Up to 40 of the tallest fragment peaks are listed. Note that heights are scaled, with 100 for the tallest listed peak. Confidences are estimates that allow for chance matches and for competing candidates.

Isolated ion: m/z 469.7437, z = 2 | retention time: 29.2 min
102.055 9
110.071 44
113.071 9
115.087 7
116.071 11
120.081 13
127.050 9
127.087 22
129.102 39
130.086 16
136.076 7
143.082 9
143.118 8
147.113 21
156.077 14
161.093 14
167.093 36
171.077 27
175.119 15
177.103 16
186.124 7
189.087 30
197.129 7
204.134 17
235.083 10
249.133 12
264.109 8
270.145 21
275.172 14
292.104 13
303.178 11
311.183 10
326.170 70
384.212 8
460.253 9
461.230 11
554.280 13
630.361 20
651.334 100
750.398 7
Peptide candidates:
* STVPGH(cam)AGR - 90%
Calculated monoisotopic mass: 937.4730 Da | Intensity explained: 51% | Bond coverage: 6 of 8 | From protein: Purine nucleoside phosphorylase (PNP, P00491) | Residues: 59-67 | Protein's organism: Homo sapiens | Order not shown by the fragments: S1-T2, A7-G8
Interpreted peaks:
* 110.071 = immonium H
* 161.093 = a_2
* 171.077 = b_2-H2O
* 175.119 = y_1
* 189.087 = b_2
* 197.129 = VP internal
* 249.133 = y_4^2
* 270.145 = b_3-H2O
* 303.178 = y_3
* 326.170 = y_6^2
* 461.230 = precursor-NH3^2
* 554.280 = y_5
* 651.334 = y_6
* 750.398 = y_7

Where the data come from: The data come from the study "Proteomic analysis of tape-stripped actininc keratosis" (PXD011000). Organism(s): Homo sapiens. Sample conditions: material: skin stratum corneum (tape strip); clinical group: actinic keratosis lesion. Protease: trypsin. Fragmentation by HCD; spectra measured on Q Exactive.